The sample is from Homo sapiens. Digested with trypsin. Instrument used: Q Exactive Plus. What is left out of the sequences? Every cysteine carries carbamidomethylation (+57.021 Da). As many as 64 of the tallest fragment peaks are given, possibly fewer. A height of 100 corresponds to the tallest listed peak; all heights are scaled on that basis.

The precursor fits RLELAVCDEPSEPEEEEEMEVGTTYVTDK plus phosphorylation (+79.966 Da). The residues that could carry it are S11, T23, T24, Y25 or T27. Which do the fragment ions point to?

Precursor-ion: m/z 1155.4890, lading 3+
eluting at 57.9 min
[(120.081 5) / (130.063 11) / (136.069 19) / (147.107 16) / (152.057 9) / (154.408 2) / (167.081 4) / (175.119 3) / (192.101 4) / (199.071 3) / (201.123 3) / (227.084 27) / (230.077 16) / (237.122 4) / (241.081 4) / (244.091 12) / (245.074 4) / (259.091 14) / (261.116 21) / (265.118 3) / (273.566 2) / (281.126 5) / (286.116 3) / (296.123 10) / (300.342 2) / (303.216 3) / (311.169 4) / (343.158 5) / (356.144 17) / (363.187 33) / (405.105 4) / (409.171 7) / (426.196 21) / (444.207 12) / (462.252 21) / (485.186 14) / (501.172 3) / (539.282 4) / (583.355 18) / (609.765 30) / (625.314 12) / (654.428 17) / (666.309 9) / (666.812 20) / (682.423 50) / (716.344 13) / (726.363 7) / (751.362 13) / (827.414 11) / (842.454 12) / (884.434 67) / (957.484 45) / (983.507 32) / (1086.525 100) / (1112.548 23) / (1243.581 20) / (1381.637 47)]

When tested against y(8) at 884.434, y(9) at 983.507 and y(10) at 1112.548, the placement at S11 holds and the placement at T23 does not. A fit to y(8) at 884.434, y(9) at 983.507 and y(10) at 1112.548 is obtained with S11 and not with T24. y(8) at 884.434, y(9) at 983.507 and y(10) at 1112.548 can be explained by S11 but not by Y25. It is on S11, making the peptide RLELAVCDEPS[+79.9663]EPEEEEEMEVGTTYVTDK.

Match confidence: 0.99
Peak assignments:
1086.525: b(9)
884.434: y(8)
682.423: b(6)
1381.637: b(12)-H3PO4
957.484: b(8)
363.187: y(3)
983.507: y(9)
1112.548: y(10)
462.252: y(4)
1243.581: y(11)
583.355: b(5)
356.144: int(EPE)
654.428: a(6)
259.091: int(EE)
485.186: int(EPEE)
625.314: y(5)
842.454: b(7)
827.414: y(7)
726.363: y(6)
245.074: int(DE)
237.122: int(TY-CO)
241.081: int(EE-H2O)
405.105: int(CDE)
201.123: int(VT)
265.118: int(TY)